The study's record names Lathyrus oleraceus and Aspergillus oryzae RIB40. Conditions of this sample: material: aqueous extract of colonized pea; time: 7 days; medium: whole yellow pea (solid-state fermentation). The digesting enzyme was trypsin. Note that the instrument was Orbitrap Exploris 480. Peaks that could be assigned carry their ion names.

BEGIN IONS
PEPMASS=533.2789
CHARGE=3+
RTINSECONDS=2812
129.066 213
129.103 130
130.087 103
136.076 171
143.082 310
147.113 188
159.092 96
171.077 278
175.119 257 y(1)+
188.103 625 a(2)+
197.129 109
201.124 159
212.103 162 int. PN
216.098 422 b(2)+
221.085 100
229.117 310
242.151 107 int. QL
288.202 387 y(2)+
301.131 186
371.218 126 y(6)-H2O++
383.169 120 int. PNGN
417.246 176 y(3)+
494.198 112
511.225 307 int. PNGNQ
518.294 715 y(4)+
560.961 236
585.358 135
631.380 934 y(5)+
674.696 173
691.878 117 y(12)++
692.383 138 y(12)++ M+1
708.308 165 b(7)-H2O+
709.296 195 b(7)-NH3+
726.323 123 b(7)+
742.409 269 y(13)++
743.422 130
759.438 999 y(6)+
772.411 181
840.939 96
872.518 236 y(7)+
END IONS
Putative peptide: NTPNGNQLQITEIR - 0.99
Formula: C66H112N22O24 | Theoretical neutral mass: 1596.8220 Da | Cleavages seen: 9 of 13 | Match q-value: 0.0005 | Source protein: SspA (sspA, C5H8J4) | Residues: 137-150 | Neutral mass: 1596.815 Da | Cleavage: one end was not made by the enzyme | Residues whose order the peaks leave open: P3-Q7